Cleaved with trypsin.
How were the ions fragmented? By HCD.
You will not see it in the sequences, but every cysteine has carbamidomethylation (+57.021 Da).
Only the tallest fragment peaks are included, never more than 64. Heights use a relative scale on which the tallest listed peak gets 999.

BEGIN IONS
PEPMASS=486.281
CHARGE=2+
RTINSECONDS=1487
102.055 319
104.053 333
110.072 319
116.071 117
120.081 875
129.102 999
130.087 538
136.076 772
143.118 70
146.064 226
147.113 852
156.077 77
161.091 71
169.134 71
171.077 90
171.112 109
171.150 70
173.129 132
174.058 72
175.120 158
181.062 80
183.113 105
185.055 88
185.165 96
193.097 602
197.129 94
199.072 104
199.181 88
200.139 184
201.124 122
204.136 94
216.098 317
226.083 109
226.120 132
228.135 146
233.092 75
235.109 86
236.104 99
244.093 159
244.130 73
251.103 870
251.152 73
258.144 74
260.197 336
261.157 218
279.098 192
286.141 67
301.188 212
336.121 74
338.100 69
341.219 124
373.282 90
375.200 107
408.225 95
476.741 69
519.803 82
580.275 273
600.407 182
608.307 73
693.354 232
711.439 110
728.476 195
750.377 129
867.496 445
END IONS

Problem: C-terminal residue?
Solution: Lysine [K].

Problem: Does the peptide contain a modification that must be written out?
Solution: No reportable modification.

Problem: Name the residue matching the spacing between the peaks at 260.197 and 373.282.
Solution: The gap comes to 113.085. The residue that fits is leucine or isoleucine (L/I), residue mass 113.084.

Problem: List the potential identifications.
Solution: NEQLNLIK (confidence 95%)

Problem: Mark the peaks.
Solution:
147.113,y1
260.197,y2
373.282,y3
600.407,y5
244.093,b2
129.102,y1-H2O
130.087,y1-NH3
711.439,y6-NH3
226.083,b2-H2O
216.098,a2
341.219,internal-LNL
102.055,imm(E)

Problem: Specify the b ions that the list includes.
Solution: b2.

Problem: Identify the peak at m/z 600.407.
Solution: m/z 600.407 is assigned as y5, that is, the last 5 residues (LNLIK), charge 1+.

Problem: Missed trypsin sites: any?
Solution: Missed sites: 0.